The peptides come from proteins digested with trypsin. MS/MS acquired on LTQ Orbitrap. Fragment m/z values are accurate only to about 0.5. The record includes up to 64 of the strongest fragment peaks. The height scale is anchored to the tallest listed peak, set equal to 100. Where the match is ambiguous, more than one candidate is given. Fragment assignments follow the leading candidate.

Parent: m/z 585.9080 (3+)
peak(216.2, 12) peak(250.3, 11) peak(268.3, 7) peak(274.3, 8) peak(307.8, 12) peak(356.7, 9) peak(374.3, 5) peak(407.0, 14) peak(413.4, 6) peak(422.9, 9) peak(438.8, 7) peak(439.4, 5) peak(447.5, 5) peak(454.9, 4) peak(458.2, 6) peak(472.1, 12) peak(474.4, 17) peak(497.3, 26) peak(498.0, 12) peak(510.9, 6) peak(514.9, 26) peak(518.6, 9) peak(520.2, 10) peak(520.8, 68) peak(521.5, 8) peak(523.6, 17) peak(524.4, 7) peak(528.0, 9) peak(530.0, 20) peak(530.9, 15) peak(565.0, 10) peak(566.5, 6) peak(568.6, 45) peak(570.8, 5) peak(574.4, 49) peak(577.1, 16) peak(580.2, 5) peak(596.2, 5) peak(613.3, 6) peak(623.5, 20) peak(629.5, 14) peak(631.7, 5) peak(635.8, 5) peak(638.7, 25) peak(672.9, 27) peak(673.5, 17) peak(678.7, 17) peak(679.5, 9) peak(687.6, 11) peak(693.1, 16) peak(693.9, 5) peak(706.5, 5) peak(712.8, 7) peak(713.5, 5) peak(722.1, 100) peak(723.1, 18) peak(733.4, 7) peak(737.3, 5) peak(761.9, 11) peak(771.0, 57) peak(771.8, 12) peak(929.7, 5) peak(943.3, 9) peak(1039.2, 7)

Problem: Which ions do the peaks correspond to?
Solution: 274.3 [y2 +VR], 523.6 [y8++], 623.5 [y10++ +SL], 687.6 [y11++ +Q], 771.0 [y12++ +S[Phospho]], 216.2 [b2 +SQ], 250.3 [y4-H3PO4++], 438.8 [y7-H3PO4++], 574.4 [y10-H3PO4++], 722.1 [y12-H3PO4++], 413.4 [b4-H3PO4], 613.3 [b6-H3PO4], 693.1 [b12-H3PO4++ or b6-H2O]

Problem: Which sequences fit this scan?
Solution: SQS[Phospho]QSLAFDDRS[Phospho]VR - confident